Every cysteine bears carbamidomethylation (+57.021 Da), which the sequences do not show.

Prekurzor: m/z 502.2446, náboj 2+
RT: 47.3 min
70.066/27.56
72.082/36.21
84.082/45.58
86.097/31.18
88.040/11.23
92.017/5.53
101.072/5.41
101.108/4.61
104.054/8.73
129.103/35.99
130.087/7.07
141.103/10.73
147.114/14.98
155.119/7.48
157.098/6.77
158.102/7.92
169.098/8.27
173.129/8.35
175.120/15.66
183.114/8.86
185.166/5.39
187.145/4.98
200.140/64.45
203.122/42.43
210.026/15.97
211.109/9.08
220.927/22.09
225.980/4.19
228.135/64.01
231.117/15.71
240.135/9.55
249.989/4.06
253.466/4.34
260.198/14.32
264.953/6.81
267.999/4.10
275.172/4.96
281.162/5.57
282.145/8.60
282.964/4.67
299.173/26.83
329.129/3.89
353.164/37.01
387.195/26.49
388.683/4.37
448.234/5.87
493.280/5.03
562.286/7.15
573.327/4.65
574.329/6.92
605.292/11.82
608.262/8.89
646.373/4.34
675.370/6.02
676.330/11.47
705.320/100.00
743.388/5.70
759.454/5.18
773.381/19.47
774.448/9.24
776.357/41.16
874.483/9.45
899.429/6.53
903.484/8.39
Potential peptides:
- NLAPCAMAR - 99%
Formula: C40H70N14O12S2
Calculated monoisotopic mass: 1002.4739 Da
Precursor error: +0.7 ppm
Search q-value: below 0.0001
Peak labels:
705.320	y6
200.140	a2
228.135	b2
776.357	y7
353.164	y6^2
86.097	L/I immonium
70.066	P immonium
299.173	b3
175.120	y1
141.103	internal AP-CO
211.109	b2-NH3
608.262	y5
104.054	M immonium
282.145	b3-NH3
169.098	internal AP
448.234	y4
281.162	b3-H2O
388.683	y7^2
329.129	internal APC

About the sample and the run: The sample was digested using trypsin. What were the spectra measured on? Q Exactive.